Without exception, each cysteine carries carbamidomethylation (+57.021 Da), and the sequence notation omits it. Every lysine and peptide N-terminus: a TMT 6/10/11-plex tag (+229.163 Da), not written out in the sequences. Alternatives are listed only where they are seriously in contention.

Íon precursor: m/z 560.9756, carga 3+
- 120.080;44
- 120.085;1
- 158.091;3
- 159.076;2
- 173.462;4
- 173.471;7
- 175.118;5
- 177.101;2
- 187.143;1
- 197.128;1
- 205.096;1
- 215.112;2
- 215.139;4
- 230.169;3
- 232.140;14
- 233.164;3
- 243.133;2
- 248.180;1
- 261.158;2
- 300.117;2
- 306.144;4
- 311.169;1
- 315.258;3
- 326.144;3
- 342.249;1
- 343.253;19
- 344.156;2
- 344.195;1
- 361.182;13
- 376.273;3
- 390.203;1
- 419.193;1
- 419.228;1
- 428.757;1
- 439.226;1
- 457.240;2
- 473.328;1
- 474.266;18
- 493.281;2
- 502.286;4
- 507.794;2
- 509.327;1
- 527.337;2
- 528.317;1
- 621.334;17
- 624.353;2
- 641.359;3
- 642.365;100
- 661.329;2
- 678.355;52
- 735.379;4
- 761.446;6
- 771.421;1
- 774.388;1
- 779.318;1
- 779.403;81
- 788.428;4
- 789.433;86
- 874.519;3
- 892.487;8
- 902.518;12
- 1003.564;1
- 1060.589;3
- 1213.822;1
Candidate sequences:
- LPSN[Deamidated]FITGFLEGR [0.99]
Monoisotopic mass: 1679.9086 Da
Protein: NADH-ubiquinone oxidoreductase B14 subunit-like protein (CTHT_0023140, G0S4Q3)
Protein's organism: Chaetomium thermophilum
Stretches of unproven order: P2-S3
Annotation:
- 120.080;44 (imm F)
- 120.085;1 (?)
- 158.091;3 (y1-NH3)
- 159.076;2 (int. TG)
- 173.462;4 (?)
- 173.471;7 (?)
- 175.118;5 (y1)
- 177.101;2 (int. GF-CO)
- 187.143;1 (int. IT-CO)
- 197.128;1 (int. IT-H2O)
- 205.096;1 (int. GF)
- 215.112;2 (y2-NH3)
- 215.139;4 (int. IT)
- 230.169;3 (whole tag)
- 232.140;14 (y2)
- 233.164;3 (int. FI-CO)
- 243.133;2 (int. LE)
- 248.180;1 (?)
- 261.158;2 (int. FI)
- 300.117;2 (int. PSN[Deamidated])
- 306.144;4 (int. TGF)
- 311.169;1 (y5^2+)
- 315.258;3 (a1)
- 326.144;3 (?)
- 342.249;1 (?)
- 343.253;19 (b1)
- 344.156;2 (y3-NH3)
- 344.195;1 (?)
- 361.182;13 (y3)
- 376.273;3 (?)
- 390.203;1 (y7^2+)
- 419.193;1 (?)
- 419.228;1 (int. FITG)
- 428.757;1 (?)
- 439.226;1 (?)
- 457.240;2 (y4-NH3)
- 473.328;1 (?)
- 474.266;18 (y4)
- 493.281;2 (?)
- 502.286;4 (?)
- 507.794;2 (?)
- 509.327;1 (b3-H2O)
- 527.337;2 (b3)
- 528.317;1 (?)
- 621.334;17 (y5)
- 624.353;2 (b4-H2O)
- 641.359;3 (?)
- 642.365;100 (b4)
- 661.329;2 (y6-NH3)
- 678.355;52 (y6)
- 735.379;4 (?)
- 761.446;6 (?)
- 771.421;1 (b5-H2O)
- 774.388;1 (?)
- 779.318;1 (?)
- 779.403;81 (y7)
- 788.428;4 (?)
- 789.433;86 (b5)
- 874.519;3 (a6)
- 892.487;8 (y8)
- 902.518;12 (b6)
- 1003.564;1 (b7)
- 1060.589;3 (b8)
- 1213.822;1 (?)

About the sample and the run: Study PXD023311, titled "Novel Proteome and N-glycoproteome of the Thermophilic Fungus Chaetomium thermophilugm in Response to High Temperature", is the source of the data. The biological material was derived from Thermochaetoides thermophila. The sample: strain: CGMCC 3.17990; material: mycelium; medium: CCM medium; time: 3 days growth; temperature: 30, 50 and 55 °C mixed in one TMT set; fraction: 2. enzyme=trypsin. Fragmentation was carried out by HCD, with Q Exactive Plus as the instrument.